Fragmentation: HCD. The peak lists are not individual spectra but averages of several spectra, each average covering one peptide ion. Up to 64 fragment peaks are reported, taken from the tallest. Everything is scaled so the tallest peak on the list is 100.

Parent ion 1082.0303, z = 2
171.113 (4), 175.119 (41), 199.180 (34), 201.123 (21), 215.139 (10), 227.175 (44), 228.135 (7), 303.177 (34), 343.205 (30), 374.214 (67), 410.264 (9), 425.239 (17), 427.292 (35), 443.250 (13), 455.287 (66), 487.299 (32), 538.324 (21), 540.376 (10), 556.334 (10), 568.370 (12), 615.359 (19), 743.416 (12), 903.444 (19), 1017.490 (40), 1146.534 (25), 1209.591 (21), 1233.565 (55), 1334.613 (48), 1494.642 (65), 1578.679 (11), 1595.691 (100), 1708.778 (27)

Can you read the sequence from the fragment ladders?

The precursor ion at m/z 1082.0303 carries charge 2+, so its neutral mass is 2162.046 Da.

y series, read from the C-terminus, starting from water plus a proton (19.018):
y1 175.119: +156.101 = R
y2 303.177: +128.058 = Q
y3 374.214: +71.037 = A
y4 487.299: +113.085 = L/I
y5 615.359: +128.060 = Q
y6 743.416: +128.057 = Q
y ion 903.444: +160.028 = a mass that would fit C + G
y ion 1233.565: +330.121 = a gap, not read here
y ion 1334.613: +101.048 = T
y ion 1494.642: +160.029 = a mass that would fit C + G
y ion 1595.691: +101.049 = T
y ion 1708.778: +113.087 = L/I
Last y ion to whole peptide (MH+): 454.28 = a gap, not read here

b ladder as read from the N-terminus, with a proton (1.007) as the base:
b2 227.175: +226.168 = perhaps L/I + L/I
b4 455.287: +228.112 = a mass that would fit D + L/I, or E + V, or M + P
b5 568.370: +113.083 = L/I

The steps fix [226.168 Da][228.112 Da]LT[160.029 Da]T[330.121 Da][160.028 Da]QQLAQR, where a mass stands for residues that they leave open. Each L may be isoleucine.

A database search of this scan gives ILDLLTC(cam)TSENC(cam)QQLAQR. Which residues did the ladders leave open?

226.168 Da is IL, whose residues add up to 226.168.
228.112 Da is DL, whose residues add up to 228.111.
160.029 Da is C(cam), whose residues add up to 160.031.
330.121 Da is SEN, whose residues add up to 330.118.
160.028 Da is C(cam), whose residues add up to 160.031.
The peptide's calculated mass is 2162.046 Da.

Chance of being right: 99%
Fragment assignments:
ion	m/z
y1	175.119
a2	199.180
int(LT)	215.139
b2	227.175
y2	303.177
y3	374.214
a4	427.292
int(DLLT)	443.250
b4	455.287
y4	487.299
a5	540.376
b5	568.370
y5	615.359
y6	743.416
y7	903.444
y10	1233.565
y11	1334.613
y12	1494.642
y13	1595.691
y14	1708.778